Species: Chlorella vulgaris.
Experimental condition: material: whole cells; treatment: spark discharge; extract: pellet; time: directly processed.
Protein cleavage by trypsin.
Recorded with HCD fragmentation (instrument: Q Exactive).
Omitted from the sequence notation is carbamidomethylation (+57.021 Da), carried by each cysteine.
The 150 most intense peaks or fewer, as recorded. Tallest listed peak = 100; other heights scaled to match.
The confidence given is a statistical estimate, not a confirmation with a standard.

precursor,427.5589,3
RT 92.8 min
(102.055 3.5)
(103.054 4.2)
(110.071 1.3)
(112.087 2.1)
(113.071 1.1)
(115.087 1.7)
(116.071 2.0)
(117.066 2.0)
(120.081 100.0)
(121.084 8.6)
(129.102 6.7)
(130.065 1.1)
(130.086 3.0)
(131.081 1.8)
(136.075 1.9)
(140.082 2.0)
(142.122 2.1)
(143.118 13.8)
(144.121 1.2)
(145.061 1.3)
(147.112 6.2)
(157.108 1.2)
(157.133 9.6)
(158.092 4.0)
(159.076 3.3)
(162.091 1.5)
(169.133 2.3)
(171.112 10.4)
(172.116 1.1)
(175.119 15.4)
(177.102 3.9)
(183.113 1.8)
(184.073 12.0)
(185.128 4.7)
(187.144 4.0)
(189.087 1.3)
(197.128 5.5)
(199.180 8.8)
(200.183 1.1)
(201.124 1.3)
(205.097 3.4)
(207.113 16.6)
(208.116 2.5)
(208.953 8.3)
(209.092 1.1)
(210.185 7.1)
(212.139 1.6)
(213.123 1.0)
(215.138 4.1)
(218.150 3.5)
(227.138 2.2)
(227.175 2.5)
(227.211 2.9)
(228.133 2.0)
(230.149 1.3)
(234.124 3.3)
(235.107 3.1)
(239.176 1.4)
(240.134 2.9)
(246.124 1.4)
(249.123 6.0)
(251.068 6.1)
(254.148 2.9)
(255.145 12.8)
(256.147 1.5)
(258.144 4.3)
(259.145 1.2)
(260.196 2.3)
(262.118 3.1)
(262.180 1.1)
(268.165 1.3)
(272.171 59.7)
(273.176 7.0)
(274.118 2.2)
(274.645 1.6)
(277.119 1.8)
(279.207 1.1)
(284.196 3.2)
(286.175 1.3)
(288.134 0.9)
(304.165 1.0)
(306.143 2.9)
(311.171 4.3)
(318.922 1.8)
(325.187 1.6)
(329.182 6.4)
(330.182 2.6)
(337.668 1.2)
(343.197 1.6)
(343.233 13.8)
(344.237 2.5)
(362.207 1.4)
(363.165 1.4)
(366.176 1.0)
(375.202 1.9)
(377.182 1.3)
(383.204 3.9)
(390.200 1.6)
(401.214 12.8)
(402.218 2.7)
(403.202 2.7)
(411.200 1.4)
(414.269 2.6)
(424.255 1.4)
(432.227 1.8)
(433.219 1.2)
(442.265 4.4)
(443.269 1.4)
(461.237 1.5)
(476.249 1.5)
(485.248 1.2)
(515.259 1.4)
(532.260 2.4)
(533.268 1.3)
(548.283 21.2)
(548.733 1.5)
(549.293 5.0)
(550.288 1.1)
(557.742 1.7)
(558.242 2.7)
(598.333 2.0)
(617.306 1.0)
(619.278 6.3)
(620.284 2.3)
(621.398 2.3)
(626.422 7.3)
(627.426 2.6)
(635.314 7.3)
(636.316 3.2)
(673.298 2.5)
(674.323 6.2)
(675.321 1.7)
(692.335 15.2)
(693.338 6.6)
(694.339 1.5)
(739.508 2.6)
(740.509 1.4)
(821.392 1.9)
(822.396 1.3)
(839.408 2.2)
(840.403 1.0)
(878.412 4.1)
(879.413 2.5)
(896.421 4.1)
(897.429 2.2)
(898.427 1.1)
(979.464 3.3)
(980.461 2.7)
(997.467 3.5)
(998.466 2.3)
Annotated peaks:
| m/z | ion |
|---|---|
| 175.119 | y(1) |
| 272.171 | y(2) |
| 401.214 | y(3) |
| 548.283 | y(4) |
| 274.645 | y(4)^2 |
| 635.314 | y(5) |
| 692.335 | y(6) |
| 839.408 | y(7) |
| 896.421 | y(8) |
| 997.467 | y(9) |
| 171.112 | b(2) |
| 284.196 | b(3) |
| 442.265 | b(5) |
| 157.108 | y(1)-H2O |
| 158.092 | y(1)-NH3 |
| 255.145 | y(2)-NH3 |
| 383.204 | y(3)-H2O |
| 617.306 | y(5)-H2O |
| 674.323 | y(6)-H2O |
| 337.668 | y(6)-H2O^2 |
| 821.392 | y(7)-H2O |
| 411.200 | y(7)-H2O^2 |
| 878.412 | y(8)-H2O |
| 979.464 | y(9)-H2O |
| 424.255 | b(5)-H2O |
| 143.118 | a(2) |
| 414.269 | a(5) |
| 117.066 | internal-GS-CO |
| 131.081 | internal-TG-CO |
| 145.061 | internal-GS |
| 157.133 | internal-AI-CO |
| 159.076 | internal-TG |
| 177.102 | internal-GF-CO |
| 185.128 | internal-AI |
| 187.144 | internal-IT-CO |
| 197.128 | internal-IT-H2O |
| 205.097 | internal-GF |
| 207.113 | internal-SF-CO |
| 215.138 | internal-IT |
| 235.107 | internal-SF |
| 249.123 | internal-FE-CO |
| 262.118 | internal-GFG |
| 268.165 | internal-AIT-H2O |
| 277.119 | internal-FE |
| 286.175 | internal-AIT |
| 288.134 | internal-TGF-H2O |
| 306.143 | internal-TGF |
| 343.197 | internal-AITG |
| 363.165 | internal-TGFG |
| 102.055 | Imm-E |
| 112.087 | Imm-R-NH3 |
| 120.081 | Imm-F |
| 121.084 | Imm-F+i |
| 144.121 | a(2)+i |
| 172.116 | b(2)+i |
| 208.116 | internal-SF-CO+i |
| 256.147 | y(2)-NH3+i |
| 273.176 | y(2)+i |
| 402.218 | y(3)+i |
| 443.269 | b(5)+i |
| 636.316 | y(5)+i |
| 675.321 | y(6)-H2O+i |
| 693.338 | y(6)+i |
| 694.339 | y(6)+2i |
| 822.396 | y(7)-H2O+i |
| 879.413 | y(8)-H2O+i |
| 897.429 | y(8)+i |
| 898.427 | y(8)+2i |
| 980.461 | y(9)-H2O+i |
| 998.466 | y(9)+i |
Best hit: VAITGFGSFEPR
Match confidence: 0.99
Modified residues: none; Monoisotopic mass: 1279.6561 Da; Bond coverage: 10 of 11; From protein: Uncharacterized protein (D9Q98_005558, A0A9D4TM70); Taxon: Chlorella vulgaris; Stretches of unproven order: V1-A2